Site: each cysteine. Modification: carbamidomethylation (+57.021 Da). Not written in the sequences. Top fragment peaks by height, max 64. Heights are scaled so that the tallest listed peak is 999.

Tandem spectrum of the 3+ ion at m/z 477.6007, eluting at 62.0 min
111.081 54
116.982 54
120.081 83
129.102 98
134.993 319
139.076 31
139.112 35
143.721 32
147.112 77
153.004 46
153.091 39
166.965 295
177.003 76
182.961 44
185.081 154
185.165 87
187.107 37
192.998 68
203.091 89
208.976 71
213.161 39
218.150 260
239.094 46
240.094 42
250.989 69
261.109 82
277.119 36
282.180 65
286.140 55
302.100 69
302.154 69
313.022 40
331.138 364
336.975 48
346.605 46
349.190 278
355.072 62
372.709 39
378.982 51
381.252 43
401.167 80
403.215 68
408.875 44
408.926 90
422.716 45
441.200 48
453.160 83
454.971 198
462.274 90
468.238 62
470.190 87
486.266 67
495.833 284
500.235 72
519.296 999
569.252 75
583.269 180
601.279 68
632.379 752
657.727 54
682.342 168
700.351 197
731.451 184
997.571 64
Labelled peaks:
* 147.112 = y1 +K
* 218.150 = y2 +A
* 349.190 = y3 +M
* 462.274 = y4 +I
* 519.296 = y5 +G
* 632.379 = y6 +L
* 731.451 = y7 +V
* 286.140 = b3 +VGE
* 401.167 = b4 +D
* 500.235 = b5 +V
* 700.351 = b7 +SL
* 569.252 = b6-H2O
* 682.342 = b7-H2O
* 129.102 = a2
* 185.165 = internal LV-CO
* 187.107 = internal VS
* 213.161 = internal LV
* 302.100 = internal GED
* 302.154 = internal GIM
Possible sequences: {"VGEDVSLVLGIMAK": "very strong"}
Mass error: -3.3 ppm | Matched intensity: 48% | Source protein: NLR family member X1 (NLRX1, Q86UT6)

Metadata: Sampled organism(s): Homo sapiens. Digestion enzyme: trypsin. How were the ions fragmented? By HCD.